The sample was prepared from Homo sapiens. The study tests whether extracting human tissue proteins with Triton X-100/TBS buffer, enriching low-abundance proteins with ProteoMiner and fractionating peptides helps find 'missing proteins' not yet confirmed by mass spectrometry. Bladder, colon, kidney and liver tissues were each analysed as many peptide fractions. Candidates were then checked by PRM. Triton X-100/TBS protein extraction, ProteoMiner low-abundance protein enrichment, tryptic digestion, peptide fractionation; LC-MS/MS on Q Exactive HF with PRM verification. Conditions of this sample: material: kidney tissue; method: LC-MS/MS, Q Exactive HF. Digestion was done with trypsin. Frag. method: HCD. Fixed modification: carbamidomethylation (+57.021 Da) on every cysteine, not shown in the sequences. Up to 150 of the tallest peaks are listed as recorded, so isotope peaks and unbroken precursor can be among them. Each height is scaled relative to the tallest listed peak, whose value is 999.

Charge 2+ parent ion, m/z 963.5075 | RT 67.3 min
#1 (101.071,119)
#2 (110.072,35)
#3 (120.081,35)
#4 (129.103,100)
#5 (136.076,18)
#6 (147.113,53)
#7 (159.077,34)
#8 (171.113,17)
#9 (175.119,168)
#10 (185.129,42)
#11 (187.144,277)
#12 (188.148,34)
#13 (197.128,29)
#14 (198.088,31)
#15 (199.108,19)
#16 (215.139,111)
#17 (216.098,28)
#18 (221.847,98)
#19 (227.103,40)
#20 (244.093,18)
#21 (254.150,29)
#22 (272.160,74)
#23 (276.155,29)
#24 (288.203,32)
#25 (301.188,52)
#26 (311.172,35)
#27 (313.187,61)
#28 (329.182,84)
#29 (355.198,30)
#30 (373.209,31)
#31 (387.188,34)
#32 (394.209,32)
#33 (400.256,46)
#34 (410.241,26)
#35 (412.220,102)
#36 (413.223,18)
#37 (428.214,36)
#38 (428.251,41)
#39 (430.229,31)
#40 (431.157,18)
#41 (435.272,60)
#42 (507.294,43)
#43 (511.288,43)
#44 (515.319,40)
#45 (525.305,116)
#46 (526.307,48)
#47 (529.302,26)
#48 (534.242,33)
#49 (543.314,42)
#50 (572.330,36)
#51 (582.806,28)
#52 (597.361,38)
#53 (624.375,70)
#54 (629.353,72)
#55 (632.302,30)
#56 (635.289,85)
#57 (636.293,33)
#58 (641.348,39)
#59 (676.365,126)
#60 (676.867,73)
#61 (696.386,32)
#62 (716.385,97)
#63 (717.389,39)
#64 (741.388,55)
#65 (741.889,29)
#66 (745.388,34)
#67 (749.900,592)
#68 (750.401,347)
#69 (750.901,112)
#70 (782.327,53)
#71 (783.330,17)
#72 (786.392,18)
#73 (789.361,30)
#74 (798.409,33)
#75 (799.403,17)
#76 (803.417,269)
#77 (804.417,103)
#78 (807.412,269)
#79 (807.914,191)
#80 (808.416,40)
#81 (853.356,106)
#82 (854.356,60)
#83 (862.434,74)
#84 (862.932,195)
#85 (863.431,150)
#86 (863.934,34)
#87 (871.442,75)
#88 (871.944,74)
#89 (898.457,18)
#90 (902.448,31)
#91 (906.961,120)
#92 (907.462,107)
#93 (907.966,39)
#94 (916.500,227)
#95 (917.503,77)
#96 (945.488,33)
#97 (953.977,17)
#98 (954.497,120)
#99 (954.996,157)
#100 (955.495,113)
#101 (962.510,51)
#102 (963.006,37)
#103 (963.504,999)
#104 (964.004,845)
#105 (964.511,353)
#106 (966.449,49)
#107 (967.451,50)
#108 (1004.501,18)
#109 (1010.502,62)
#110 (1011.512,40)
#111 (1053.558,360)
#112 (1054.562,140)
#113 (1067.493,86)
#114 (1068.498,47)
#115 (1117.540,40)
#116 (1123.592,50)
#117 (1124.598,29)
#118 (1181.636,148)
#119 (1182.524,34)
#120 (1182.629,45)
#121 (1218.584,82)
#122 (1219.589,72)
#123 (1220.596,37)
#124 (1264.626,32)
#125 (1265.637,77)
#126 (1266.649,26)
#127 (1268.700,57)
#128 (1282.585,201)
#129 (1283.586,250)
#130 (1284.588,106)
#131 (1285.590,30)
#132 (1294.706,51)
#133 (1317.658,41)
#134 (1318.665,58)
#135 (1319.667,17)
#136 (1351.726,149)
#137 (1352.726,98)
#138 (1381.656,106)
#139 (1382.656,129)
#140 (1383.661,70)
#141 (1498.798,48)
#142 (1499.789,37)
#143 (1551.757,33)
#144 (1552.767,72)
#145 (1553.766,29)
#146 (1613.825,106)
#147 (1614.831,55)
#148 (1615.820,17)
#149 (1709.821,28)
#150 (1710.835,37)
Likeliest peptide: IAQN[Deamidated]FGLQHLSSGHFLR
How sure: 99%
Other contenders: none
PTMs: deamidation on N4; Elemental formula: C87H132N26O24; Calculated mass: 1924.9908 Da; Mass error: +5.0 ppm; Share of listed intensity explained: 63%; Bonds covered: 16 of 16; Source protein: Adenylate kinase 4, mitochondrial (AK4, P27144); Observed mass: 1925.000 Da; Residues whose order the peaks leave open: none
Fragment ions: {"963.504": "parent^2", "964.004": "parent^2 isotope", "749.900": "y13^2", "1053.558": "y9", "964.511": "parent^2 2nd isotope", "750.401": "y13^2 isotope", "803.417": "y7", "807.412": "y14^2", "916.500": "y8", "862.932": "y15-NH3^2", "807.914": "y14^2 isotope", "175.119": "y1", "954.996": "parent-NH3^2", "863.431": "y15-NH3^2 isotope", "1351.726": "y12", "1054.562": "y9 isotope", "676.365": "y12^2", "906.961": "y16^2", "954.497": "parent-H2O^2", "101.071": "imm(Q)", "955.495": "parent-NH3^2 isotope", "750.901": "y13^2 2nd isotope", "907.462": "y16^2 isotope", "1613.825": "y14", "804.417": "y7 isotope", "1352.726": "y12 isotope", "716.385": "y6", "917.503": "y8 isotope", "871.442": "y15^2", "871.944": "y15^2 isotope", "862.434": "y15-H2O^2", "676.867": "y12^2 isotope", "629.353": "y5", "1010.502": "b9", "313.187": "b3", "435.272": "y3", "741.388": "y13-NH3^2", "1614.831": "y14 isotope", "1294.706": "y11", "1123.592": "b10", "1498.798": "y13", "185.129": "b2", "808.416": "y14^2 2nd isotope", "1011.512": "b9 isotope", "907.966": "y16^2 2nd isotope", "717.389": "a7", "1499.789": "y13 isotope", "428.214": "b4", "572.330": "y4", "120.081": "imm(F)", "110.072": "imm(H)", "745.388": "b7", "863.934": "y15-NH3^2 2nd isotope", "798.409": "y14-H2O^2", "288.203": "y2", "632.302": "b6", "741.889": "y13-NH3^2 isotope", "1124.598": "b10 isotope", "216.098": "internal QN[Deamidated]-CO", "582.806": "y10-NH3^2", "898.457": "y16-NH3^2", "244.093": "internal QN[Deamidated]", "786.392": "y7-NH3", "171.113": "internal GL"}